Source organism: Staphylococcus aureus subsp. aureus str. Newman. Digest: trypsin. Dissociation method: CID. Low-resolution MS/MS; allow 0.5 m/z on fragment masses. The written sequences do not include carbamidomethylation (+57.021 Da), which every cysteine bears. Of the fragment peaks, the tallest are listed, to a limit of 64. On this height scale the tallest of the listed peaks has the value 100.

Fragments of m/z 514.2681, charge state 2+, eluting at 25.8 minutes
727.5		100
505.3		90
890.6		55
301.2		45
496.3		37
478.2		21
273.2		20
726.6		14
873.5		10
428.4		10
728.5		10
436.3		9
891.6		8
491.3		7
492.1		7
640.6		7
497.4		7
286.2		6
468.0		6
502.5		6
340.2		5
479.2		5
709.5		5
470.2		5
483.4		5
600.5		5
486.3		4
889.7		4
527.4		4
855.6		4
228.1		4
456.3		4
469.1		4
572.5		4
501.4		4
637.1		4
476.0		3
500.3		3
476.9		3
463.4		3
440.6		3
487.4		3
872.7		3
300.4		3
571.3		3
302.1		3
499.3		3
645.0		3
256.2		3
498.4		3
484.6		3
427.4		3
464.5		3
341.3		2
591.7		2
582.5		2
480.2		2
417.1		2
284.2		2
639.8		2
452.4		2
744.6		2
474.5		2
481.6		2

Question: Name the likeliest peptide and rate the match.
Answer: HYSIVSGEK(+8.01) [0.99]

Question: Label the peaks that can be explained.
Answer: 273.2: a2, 301.2: b2, 341.3: y3, 428.4: y4, 483.4: b4-H2O, 501.4: b4, 505.3: parent-H2O 2+, 527.4: y5, 582.5: b5-H2O, 600.5: b5, 640.6: y6, 709.5: y7-H2O, 727.5: y7, 728.5: y7 M+1, 744.6: b7, 855.6: b8-H2O, 873.5: b8, 890.6: y8, 891.6: y8 M+1